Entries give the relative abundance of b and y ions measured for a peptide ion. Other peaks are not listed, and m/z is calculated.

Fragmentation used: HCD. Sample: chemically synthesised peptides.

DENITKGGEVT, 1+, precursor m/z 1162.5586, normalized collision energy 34
• (219.134; 10) "y2"
• (245.077; 330) "b2"
• (359.120; 1000) "b3"
• (462.219; 10) "y5"
• (472.204; 290) "b4"
• (573.251; 270) "b5"
• (590.314; 410) "y6"
• (691.362; 270) "y7"
• (701.346; 20) "b6"
• (758.368; 130) "b7"
• (804.446; 30) "y8"
• (815.389; 90) "b8"
• (918.489; 30) "y9"
• (944.432; 140) "b9"
• (1043.500; 80) "b10"
• (1047.532; 20) "y10"

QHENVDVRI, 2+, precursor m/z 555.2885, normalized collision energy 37
• (266.125; 60) "b2"
• (288.203; 60) "y2"
• (387.271; 1000) "y3"
• (395.167; 50) "b3"
• (489.741; 150) "b8++"
• (491.259; 60) "y8++"
• (502.298; 100) "y4"
• (601.367; 60) "y5"
• (715.410; 240) "y6"
• (844.452; 460) "y7"
• (981.511; 10) "y8"

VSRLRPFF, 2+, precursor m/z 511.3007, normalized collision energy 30
• (166.086; 1000) "y1"
• (187.108; 240) "b2"
• (306.701; 300) "b5++"
• (313.155; 130) "y2"
• (343.209; 180) "b3"
• (410.207; 380) "y3"
• (418.250; 100) "y6++"
• (428.761; 460) "b7++"
• (566.309; 110) "y4"
• (612.394; 160) "b5"
• (679.393; 390) "y5"

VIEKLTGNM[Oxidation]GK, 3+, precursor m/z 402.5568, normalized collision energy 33
• (147.113; 613) "y1"
• (204.134; 172) "y2"
• (213.160; 140) "b2"
• (351.170; 151) "y3"
• (371.229; 226) "b7++"
• (432.734; 301) "y8++"
• (465.213; 86) "y4"
• (497.255; 151) "y9++"
• (522.234; 538) "y5"
• (553.797; 129) "y10++"
• (623.282; 1000) "y6"
• (736.366; 828) "y7"
• (864.461; 172) "y8"

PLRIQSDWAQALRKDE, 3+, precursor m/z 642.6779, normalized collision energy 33
• (148.060; 50) "y1"
• (263.087; 50) "y2"
• (330.687; 40) "y5++"
• (366.206; 90) "y6++"
• (391.182; 40) "y3"
• (405.727; 10) "b7++"
• (430.235; 70) "y7++"
• (465.754; 110) "y8++"
• (498.767; 50) "b8++"
• (534.285; 40) "b9++"
• (547.283; 80) "y4"
• (558.793; 170) "y9++"
• (616.307; 20) "y10++"
• (633.833; 70) "b11++"
• (660.367; 250) "y5"
• (695.420; 180) "b6"
• (731.405; 470) "y6"
• (768.426; 30) "b13++"
• (810.447; 1000) "b7"
• (832.473; 70) "b14++"
• (859.463; 500) "y7"
• (889.987; 30) "b15++"
• (930.500; 280) "y8"
• (996.526; 200) "b8"
• (1067.563; 180) "b9"
• (1116.580; 40) "y9"
• (1195.622; 30) "b10"
• (1231.607; 40) "y10"